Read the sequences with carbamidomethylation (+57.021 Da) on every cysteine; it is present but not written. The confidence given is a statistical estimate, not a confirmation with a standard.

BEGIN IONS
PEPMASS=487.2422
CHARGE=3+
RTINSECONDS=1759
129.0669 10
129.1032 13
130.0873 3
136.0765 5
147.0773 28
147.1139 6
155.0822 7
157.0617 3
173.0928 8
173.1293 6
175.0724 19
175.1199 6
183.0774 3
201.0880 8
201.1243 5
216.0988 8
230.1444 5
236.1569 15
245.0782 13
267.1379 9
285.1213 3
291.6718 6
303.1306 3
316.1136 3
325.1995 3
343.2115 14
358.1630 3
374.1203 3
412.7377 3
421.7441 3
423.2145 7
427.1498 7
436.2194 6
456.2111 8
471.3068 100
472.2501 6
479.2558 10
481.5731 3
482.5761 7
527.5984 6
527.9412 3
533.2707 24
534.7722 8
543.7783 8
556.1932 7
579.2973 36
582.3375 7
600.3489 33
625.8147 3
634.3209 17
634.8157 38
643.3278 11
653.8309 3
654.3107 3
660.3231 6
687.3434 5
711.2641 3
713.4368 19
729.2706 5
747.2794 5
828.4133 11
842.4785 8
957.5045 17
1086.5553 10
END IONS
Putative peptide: SSQAEDELEPARK
Reliability: 99%
Modified residues: none; Chemical formula: C59H98N18O25; Calculated monoisotopic mass: 1458.6951 Da; Explained intensity: 73%; Protein: Protein MCM10 homolog (MCM10, Q7L590); Residues: 705-717; Species: Homo sapiens; Neutral mass: 1458.705 Da
Fragment assignments: 129.1032 y1-H2O; 130.0873 y1-NH3; 147.0773 a2; 147.1139 y1; 157.0617 b2-H2O; 173.0928 internal AE-CO; 175.0724 b2; 183.0774 internal AE-H2O; 201.0880 internal AE; 216.0988 internal SQ; 236.1569 y4++; 245.0782 internal ED; 285.1213 b3-H2O; 291.6718 y5-H2O++; 303.1306 b3; 316.1136 internal AED; 325.1995 internal PAR; 358.1630 internal DEL; 374.1203 internal EDE; 412.7377 y7-H2O++; 421.7441 y7++; 471.3068 y4; 479.2558 y8++; 534.7722 y9-H2O++; 543.7783 y9++; 579.2973 y10++; 582.3375 y5-H2O; 600.3489 y5; 634.3209 y11-H2O++; 634.8157 y11-NH3++; 643.3278 y11++; 713.4368 y6; 729.2706 b7-H2O; 747.2794 b7; 842.4785 y7; 957.5045 y8; 1086.5553 y9

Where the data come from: Organism(s): Homo sapiens. Fragmented by HCD.